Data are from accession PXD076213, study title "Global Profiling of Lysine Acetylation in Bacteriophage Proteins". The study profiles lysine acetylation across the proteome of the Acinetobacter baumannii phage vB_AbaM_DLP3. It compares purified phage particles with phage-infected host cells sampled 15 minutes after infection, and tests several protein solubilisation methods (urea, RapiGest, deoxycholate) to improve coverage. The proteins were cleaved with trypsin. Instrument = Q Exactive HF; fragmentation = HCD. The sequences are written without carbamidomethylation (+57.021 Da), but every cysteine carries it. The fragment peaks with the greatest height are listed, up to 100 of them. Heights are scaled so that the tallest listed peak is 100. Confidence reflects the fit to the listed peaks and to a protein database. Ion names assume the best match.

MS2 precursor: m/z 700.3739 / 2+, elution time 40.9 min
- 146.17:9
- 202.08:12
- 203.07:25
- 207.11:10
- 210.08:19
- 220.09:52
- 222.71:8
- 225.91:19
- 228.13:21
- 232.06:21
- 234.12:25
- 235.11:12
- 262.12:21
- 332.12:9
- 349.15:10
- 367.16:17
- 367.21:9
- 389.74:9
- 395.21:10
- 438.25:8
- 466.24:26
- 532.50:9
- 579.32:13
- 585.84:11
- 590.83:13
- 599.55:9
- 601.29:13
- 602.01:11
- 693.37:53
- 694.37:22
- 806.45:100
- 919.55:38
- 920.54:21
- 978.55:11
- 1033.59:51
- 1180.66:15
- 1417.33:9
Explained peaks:
| m/z | ion |
|---|---|
| 220.09 | y2 |
| 367.16 | y3 |
| 395.21 | b4 |
| 466.24 | b5 |
| 579.32 | b6 |
| 693.37 | b7 |
| 806.45 | b8 |
| 919.55 | b9 |
| 1033.59 | b10 |
| 1180.66 | b11 |
| 590.83 | b11^2 |
| 202.08 | y2-18 |
| 203.07 | y2-17 |
| 349.15 | y3-18 |
| 367.21 | a4 |
| 438.25 | a5 |
| 207.11 | int FS-28 |
| 228.13 | int LN |
| 234.12 | int NF-28 |
| 235.11 | int FS |
| 262.12 | int NF |
Suggested sequence: SVAHALNILNFSN
Confidence: secure
Competing matches: none found
Mods: none; Formula: C62H98N18O19; Precursor mass error: +5.5 ppm; Explained intensity: 72%; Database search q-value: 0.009; Precursor neutral mass: 1398.733 Da; Residues the ladder does not order: S1-H4, S12-N13